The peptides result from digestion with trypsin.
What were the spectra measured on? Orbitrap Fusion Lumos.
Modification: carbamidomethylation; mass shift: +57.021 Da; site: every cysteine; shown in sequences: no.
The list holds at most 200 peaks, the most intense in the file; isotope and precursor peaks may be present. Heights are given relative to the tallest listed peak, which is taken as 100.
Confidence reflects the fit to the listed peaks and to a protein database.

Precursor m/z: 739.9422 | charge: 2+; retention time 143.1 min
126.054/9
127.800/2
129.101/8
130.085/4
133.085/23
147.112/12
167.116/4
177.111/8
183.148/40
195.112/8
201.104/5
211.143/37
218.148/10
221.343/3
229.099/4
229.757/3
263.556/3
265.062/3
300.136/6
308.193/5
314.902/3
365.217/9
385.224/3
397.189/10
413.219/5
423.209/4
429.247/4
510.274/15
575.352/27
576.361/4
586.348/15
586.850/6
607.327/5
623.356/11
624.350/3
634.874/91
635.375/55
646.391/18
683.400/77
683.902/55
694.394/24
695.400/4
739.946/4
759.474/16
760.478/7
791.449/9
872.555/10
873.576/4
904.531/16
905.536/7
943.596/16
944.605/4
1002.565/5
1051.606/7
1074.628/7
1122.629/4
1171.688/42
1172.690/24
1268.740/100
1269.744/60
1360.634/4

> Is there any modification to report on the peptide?
No.

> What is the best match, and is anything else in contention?
- IPPPMAIIAPLFAK - 99%

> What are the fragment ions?
129.101 y1-H2O, 130.085 y1-NH3, 147.112 y1, 167.116 internal PP-CO, 183.148 a2, 195.112 internal PP, 201.104 internal PM-CO, 211.143 b2, 218.148 y2, 229.099 internal PM, 300.136 internal PMA, 308.193 b3, 365.217 y3, 397.189 internal PPMA, 413.219 internal PMAI, 429.247 internal APLF, 510.274 internal PPMAI, 575.352 y5, 576.361 y5 iso1, 586.348 y11 2+, 586.850 y11 2+ iso1, 607.327 b6, 623.356 internal PPMAII, 634.874 y12 2+, 635.375 y12 2+ iso1, 646.391 y6, 683.400 y13 2+, 683.902 y13 2+ iso1, 739.946 p 2+, 759.474 y7, 760.478 y7 iso1, 872.555 y8, 904.531 b9, 905.536 b9 iso1, 943.596 y9, 944.605 y9 iso1, 1074.628 y10, 1171.688 y11, 1172.690 y11 iso1, 1268.740 y12, 1269.744 y12 iso1

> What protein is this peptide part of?
Visual pigment-like receptor peropsin (RRH, O14718), residues 271 to 284.

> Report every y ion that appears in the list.
y1, y2, y3, y5, y6, y7, y8, y9, y10, y11, y12 and y13.

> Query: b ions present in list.
b2, b3, b6 and b9.